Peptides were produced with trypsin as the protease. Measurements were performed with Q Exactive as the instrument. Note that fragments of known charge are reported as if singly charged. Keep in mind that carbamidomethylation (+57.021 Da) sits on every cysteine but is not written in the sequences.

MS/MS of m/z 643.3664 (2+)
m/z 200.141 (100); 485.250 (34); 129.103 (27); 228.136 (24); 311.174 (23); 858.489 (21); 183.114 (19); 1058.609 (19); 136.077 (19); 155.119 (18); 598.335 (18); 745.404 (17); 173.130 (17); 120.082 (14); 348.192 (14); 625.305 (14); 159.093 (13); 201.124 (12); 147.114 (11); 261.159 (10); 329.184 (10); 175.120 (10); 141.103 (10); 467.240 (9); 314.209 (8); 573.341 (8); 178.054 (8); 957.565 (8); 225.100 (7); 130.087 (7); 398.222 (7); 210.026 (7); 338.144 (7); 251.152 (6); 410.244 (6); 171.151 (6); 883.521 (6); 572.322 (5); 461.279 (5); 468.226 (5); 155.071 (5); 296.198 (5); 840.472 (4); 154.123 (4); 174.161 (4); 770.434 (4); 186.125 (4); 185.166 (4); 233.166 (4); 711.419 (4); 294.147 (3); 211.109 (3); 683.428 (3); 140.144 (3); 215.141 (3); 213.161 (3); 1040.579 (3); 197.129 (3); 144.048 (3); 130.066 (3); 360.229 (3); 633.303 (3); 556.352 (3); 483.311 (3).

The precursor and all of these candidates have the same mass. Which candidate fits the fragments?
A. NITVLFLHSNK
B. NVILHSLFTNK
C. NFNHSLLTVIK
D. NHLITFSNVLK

NITVLFLHSNK (A).

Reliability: 0.99
Peaks accounted for: 147.11 [y1], 261.16 [y2], 348.19 [y3], 485.25 [y4], 598.34 [y5], 745.40 [y6], 858.49 [y7], 957.57 [y8], 1058.61 [y9], 228.14 [b2], 329.18 [b3], 129.10 [y1-H2O], 130.09 [y1-NH3], 467.24 [y4-H2O], 468.23 [y4-NH3], 840.47 [y7-H2O], 211.11 [b2-NH3], 311.17 [b3-H2O], 410.24 [b4-H2O], 200.14 [a2], 173.13 [int(TV-CO)], 183.11 [int(TV-H2O)], 185.17 [int(VL-CO)], 197.13 [int(IT-H2O)], 201.12 [int(TV)], 213.16 [int(VL)], 215.14 [int(IT)], 225.10 [int(HS)], 251.15 [int(LH)], 296.20 [int(ITV-H2O)], 314.21 [int(ITV)], 360.23 [int(VLF)], 398.22 [int(FLH)], 461.28 [int(TVLF)], 120.08 [imm. F]